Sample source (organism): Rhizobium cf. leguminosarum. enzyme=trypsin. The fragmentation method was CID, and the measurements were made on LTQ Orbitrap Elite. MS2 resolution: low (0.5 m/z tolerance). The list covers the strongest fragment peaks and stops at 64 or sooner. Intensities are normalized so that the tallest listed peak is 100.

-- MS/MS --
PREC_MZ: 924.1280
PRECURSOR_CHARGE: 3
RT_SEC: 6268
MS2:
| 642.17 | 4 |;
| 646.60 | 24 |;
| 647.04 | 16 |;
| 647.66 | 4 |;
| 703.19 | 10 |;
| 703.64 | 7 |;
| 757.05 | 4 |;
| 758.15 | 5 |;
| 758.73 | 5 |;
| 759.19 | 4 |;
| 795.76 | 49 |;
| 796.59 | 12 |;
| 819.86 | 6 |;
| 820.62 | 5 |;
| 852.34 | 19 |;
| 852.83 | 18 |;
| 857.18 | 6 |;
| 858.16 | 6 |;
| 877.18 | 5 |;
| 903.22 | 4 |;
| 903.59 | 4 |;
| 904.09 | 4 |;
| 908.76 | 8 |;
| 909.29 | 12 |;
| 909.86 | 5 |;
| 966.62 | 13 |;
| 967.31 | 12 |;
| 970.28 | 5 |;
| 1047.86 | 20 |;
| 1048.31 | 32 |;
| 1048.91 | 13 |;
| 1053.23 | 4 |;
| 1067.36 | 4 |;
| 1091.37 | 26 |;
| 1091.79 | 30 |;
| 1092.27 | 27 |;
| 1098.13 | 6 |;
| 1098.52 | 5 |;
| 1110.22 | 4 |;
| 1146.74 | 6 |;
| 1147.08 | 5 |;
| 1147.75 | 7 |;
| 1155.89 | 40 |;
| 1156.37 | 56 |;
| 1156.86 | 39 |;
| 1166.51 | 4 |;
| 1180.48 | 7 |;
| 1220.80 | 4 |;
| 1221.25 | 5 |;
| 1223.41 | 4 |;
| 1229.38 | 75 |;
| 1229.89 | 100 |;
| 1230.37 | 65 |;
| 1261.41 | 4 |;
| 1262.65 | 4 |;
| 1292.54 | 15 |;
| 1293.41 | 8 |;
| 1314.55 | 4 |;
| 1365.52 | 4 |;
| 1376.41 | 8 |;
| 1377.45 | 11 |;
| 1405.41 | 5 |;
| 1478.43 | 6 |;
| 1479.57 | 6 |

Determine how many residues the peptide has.
It has 24 residues.

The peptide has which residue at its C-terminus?
Arginine, R.

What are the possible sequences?
AAGLFESYDILGQLPEYEHSYVLR [0.99]

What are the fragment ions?
647.04,y10++
795.76,y13++
852.83,b16++ or y14++
903.59,y7
909.29,y15++
966.62,y16++
1048.31,y17++
1091.79,y18++
1156.37,y19++
1180.48,b11
1229.89,y20++
1292.54,y10
1293.41,y10 13C
1365.52,b13